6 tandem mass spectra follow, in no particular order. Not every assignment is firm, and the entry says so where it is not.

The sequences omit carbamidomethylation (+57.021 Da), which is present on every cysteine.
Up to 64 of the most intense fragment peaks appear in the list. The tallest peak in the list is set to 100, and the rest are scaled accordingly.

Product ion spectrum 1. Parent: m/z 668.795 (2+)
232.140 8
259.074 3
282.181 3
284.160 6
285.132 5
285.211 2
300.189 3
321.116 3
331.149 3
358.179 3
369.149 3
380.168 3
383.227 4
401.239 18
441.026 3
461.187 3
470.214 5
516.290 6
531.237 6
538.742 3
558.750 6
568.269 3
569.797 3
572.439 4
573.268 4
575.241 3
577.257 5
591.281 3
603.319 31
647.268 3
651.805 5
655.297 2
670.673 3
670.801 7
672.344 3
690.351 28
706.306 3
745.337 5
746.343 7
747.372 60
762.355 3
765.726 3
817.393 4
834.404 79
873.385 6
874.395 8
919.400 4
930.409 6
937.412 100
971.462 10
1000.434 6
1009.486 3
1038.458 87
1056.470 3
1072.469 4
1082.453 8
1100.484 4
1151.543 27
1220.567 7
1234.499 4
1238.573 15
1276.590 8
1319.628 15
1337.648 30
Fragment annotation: b2 at 285.132 | b4 at 531.237 | b6 at 745.337 | b7 at 873.385 | b8 at 930.409 | b10-H2O at 1100.484
Shortlist:
#1 FHVM(ox)DVQGSTEA	more likely than not, 70%

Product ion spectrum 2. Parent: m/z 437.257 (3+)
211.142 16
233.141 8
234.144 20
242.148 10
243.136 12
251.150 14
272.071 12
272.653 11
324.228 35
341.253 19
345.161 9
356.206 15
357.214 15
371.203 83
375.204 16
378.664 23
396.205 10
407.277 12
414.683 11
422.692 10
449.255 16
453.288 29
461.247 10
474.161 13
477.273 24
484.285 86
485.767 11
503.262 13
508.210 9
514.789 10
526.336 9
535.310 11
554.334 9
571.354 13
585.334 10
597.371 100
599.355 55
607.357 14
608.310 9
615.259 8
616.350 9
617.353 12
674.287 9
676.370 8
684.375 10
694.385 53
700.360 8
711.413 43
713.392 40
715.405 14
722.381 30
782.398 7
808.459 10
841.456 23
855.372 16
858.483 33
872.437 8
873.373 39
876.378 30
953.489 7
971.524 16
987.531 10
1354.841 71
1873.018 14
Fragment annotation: b2 at 211.142 | y2 at 234.144 | int(IQ) at 242.148 | int(LH) at 251.150 | b3 at 324.228 | y6++ at 356.206 | y3 at 371.203 | int(FNL) at 375.204 | y4 at 484.285 | int(IQFN) at 503.262 | y5 at 597.371 | b5 at 599.355 | y6-NH3 at 694.385 | y6 at 711.413 | b6 at 713.392 | b7-H2O at 808.459 | y7-NH3 at 841.456 | y7 at 858.483
Shortlist:
#1 PLIQFNLLHSK	almost certain, 99%
Formula: C62H100N16O15; Calculated mass: 1308.7554 Da; Matched intensity: 50%

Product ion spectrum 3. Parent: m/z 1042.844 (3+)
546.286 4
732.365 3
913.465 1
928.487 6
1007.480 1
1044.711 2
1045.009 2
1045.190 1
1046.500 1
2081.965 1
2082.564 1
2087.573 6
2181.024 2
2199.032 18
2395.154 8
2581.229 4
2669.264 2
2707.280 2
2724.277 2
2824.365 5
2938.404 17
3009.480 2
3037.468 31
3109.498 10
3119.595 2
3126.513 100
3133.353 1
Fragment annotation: y6 at 546.286 | y7 at 732.365 | y9 at 928.487 | b20-H2O at 2081.965 | b21-H2O at 2181.024 | b21 at 2199.032 | b23 at 2395.154 | b24 at 2581.229 | b26-H2O at 2707.280 | b27 at 2824.365 | b28 at 2938.404 | a29 at 3009.480 | b29 at 3037.468 | precursor at 3126.513
Shortlist:
#1 LGVHALSCHGWVLGEHGDSSVPVWSGVNVA	about even, 60%

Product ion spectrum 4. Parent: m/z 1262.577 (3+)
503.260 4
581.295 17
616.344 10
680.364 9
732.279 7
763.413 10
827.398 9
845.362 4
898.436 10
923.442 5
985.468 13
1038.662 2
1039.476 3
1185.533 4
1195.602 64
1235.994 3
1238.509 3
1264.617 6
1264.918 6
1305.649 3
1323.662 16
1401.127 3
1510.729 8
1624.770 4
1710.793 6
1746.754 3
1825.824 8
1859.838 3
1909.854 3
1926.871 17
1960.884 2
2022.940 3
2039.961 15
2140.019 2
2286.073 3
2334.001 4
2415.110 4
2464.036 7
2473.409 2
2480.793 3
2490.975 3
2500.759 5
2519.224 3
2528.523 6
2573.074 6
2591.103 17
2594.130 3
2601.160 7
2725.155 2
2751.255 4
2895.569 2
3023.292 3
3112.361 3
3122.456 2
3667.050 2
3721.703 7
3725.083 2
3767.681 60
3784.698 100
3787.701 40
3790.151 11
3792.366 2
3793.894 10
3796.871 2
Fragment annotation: b5 at 503.260 | b6 at 616.344 | b7 at 763.413 | y7 at 827.398 | y8 at 898.436 | b8 at 923.442 | y9 at 985.468 | b10 at 1185.533 | y11 at 1195.602 | y12-H2O at 1305.649 | y12 at 1323.662 | y16 at 1710.793 | b15 at 1746.754 | y17 at 1825.824 | b16 at 1859.838 | y18-NH3 at 1909.854 | y18 at 1926.871 | b17 at 1960.884 | y19-NH3 at 2022.940 | y19 at 2039.961 | y21 at 2286.073 | b21 at 2334.001 | y22 at 2415.110 | b23-H2O at 2573.074 | b23 at 2591.103 | y24 at 2601.160 | y27 at 3023.292
Shortlist:
#1 GLFGQLFCDFGEEM(ox)VLTDSNGEQPLSAM(diox)VSMVTK	about even, 55%
#2 GLFGQLFCDFGEEM(ox)VLTDSNGEQPLSAMVSM(diox)VTK	less likely, 35%

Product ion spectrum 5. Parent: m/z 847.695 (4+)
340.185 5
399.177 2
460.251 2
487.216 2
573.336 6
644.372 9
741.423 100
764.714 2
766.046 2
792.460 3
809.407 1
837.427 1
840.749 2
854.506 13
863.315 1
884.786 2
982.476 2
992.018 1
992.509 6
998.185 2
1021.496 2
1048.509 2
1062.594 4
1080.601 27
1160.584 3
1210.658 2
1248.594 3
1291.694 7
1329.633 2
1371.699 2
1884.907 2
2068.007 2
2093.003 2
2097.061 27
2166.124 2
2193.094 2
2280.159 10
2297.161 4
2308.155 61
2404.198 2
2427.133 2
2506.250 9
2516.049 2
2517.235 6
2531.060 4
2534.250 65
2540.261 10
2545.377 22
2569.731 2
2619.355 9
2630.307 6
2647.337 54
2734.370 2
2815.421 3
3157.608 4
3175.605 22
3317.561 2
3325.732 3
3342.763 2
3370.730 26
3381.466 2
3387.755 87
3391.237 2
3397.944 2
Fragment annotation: int(PEI) at 340.185 | int(FHN) at 399.177 | y4 at 460.251 | y5 at 573.336 | y6 at 644.372 | y7 at 741.423 | b7 at 792.460 | y8 at 854.506 | b17++ at 992.018 | y26+++ at 992.509 | y10-H2O at 1062.594 | y10 at 1080.601 | y12 at 1291.694 | b18 at 2097.061 | a20 at 2280.159 | b20 at 2308.155 | a22 at 2506.250 | b22-NH3 at 2517.235 | b22 at 2534.250 | a23 at 2619.355 | b23-NH3 at 2630.307 | b23 at 2647.337 | b25 at 2815.421 | y28-H2O at 3157.608 | y28 at 3175.605 | precursor at 3387.755
Shortlist:
#1 VLLSLEHGVW(diox)APNLHFHNPNPEIPALLDGR	less likely, 35%

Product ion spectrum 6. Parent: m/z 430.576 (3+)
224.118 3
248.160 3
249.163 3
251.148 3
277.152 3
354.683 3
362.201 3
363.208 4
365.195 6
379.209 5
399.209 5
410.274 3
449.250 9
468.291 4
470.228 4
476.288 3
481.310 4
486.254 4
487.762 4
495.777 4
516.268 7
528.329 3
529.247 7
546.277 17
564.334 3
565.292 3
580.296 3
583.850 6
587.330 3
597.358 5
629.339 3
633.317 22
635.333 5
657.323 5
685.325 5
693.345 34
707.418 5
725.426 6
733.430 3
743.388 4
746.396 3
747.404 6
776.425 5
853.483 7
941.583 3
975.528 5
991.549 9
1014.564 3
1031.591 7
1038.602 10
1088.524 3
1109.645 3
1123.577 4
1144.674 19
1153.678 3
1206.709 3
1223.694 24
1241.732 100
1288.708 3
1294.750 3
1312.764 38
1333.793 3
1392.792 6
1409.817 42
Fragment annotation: y2 at 248.160 | y3 at 362.201 | b6-H2O++ at 399.209 | y8++ at 495.777 | b4 at 565.292 | y9-NH3++ at 580.296 | y6-H2O at 707.418 | y6 at 725.426 | y7 at 853.483
Shortlist:
#1 LWHQLHINTK	more likely than not, 65%

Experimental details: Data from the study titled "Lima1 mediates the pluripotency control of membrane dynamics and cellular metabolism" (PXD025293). Biological source: Mus musculus. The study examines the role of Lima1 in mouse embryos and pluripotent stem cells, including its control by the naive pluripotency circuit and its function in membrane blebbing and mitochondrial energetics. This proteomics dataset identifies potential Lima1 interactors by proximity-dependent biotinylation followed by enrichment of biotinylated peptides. Peptides were produced with trypsin as the protease. The mass spectrometer used for acquisition was timsTOF Pro. Processing: isotope clusters collapsed and converted to charge 1; other peaks left as measured.